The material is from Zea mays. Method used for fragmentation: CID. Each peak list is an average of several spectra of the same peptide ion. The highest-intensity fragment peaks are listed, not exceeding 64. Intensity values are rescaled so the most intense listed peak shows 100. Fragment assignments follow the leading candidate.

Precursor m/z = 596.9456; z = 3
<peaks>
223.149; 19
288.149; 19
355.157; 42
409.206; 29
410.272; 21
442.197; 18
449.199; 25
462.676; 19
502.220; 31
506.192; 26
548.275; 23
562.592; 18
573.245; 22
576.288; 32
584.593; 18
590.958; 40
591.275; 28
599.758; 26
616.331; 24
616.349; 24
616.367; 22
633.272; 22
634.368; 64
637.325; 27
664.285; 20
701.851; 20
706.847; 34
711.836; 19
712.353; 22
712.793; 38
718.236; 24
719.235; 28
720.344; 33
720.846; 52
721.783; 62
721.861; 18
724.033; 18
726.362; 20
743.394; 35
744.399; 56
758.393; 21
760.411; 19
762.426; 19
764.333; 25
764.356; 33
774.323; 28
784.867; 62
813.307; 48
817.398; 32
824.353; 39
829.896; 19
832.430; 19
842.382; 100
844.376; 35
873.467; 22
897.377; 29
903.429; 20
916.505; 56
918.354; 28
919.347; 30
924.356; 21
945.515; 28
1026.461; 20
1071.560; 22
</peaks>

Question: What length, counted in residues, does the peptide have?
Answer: 16 residues.

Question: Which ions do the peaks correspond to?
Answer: 355.157 [int PAAD] | 410.272 [b4] | 502.220 [int PAADF] | 591.275 [parent-NH3^3] | 711.836 [b13-NH3^2] | 718.236 [y6] | 720.344 [b13^2] | 720.846 [b13^2 13C] | 726.362 [b7-NH3] | 743.394 [b7] | 774.323 [y14^2] | 784.867 [b14^2] | 813.307 [y7-H2O] | 842.382 [b15^2] | 918.354 [y8] | 919.347 [y8 13C] | 1071.560 [b10]

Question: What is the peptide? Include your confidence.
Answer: KLPAADFQSLHAC[+57.0215]EDS - 0.99

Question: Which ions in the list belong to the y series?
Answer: y6, y8 and y14.

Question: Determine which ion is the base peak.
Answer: mz=842.382; ion=b15^2; description=the first 15 residues (KLPAADFQSLHACED), charge 2+